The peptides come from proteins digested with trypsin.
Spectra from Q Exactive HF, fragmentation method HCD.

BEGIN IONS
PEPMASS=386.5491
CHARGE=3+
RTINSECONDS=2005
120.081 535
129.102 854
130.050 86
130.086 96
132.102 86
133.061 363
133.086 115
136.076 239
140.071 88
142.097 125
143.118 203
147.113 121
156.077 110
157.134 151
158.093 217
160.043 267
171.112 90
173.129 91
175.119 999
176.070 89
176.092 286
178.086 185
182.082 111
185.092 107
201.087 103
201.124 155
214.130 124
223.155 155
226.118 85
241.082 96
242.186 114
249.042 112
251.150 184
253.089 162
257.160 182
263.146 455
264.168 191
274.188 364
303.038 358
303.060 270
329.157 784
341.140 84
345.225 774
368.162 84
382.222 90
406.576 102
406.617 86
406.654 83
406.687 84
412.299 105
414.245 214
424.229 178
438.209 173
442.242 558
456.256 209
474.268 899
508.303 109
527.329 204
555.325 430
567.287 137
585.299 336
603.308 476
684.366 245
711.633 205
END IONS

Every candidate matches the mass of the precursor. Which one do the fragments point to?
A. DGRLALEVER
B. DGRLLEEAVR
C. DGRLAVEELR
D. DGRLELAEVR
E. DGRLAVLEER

B (DGRLLEEAVR). How many b and y ions match? 3 for A, 9 for B, 3 for C, 6 for D and 3 for E.

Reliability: 0.99
Identified fragments:
- y1, 175.119
- y2, 274.188
- y3, 345.225
- y4, 474.268
- y5, 603.308
- b3, 329.157
- b4, 442.242
- b5, 555.325
- b6, 684.366
- y1-NH3, 158.093
- y2-NH3, 257.160
- y4-H2O, 456.256
- y5-H2O, 585.299
- b3-H2O++, 156.077
- b4-H2O, 424.229
- a4, 414.245
- a5, 527.329
- int AV-CO, 143.118
- int AV, 171.112
- int EA, 201.087
- int GR, 214.130